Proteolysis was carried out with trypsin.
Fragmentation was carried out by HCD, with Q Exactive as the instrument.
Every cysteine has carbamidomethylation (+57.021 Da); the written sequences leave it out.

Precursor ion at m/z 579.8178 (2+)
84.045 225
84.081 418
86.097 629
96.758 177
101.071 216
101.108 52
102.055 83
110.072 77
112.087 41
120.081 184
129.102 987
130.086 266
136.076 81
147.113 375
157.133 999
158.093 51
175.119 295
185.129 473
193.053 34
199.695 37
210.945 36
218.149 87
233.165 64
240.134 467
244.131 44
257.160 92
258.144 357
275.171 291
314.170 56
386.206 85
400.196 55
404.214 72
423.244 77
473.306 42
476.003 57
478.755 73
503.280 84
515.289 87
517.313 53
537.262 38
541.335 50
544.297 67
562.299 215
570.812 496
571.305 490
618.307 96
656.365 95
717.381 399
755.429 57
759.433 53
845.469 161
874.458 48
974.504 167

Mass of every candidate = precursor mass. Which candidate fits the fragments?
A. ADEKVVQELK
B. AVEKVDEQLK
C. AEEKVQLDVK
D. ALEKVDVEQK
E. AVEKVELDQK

It is D, ALEKVDVEQK. b and y ions matched in the spectrum: 2 for A, 2 for B, 2 for C, 15 for D and 5 for E.

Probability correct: 0.90
Fragment ions:
84.05: E-H2O immonium
84.08: K-NH3 immonium
86.10: L/I immonium
101.07: Q immonium
101.11: K immonium
102.06: E immonium
129.10: y1-H2O
130.09: y1-NH3
147.11: y1
157.13: a2
185.13: b2
257.16: y2-H2O
258.14: y2-NH3
275.17: y2
314.17: b3
386.21: y3-H2O
404.21: y3
423.24: y7++
478.76: y8-H2O++
503.28: y4
541.34: b5
544.30: y9++
570.81: p-H2O++
571.31: p-NH3++
618.31: y5
656.37: b6
717.38: y6
755.43: b7
845.47: y7
974.50: y8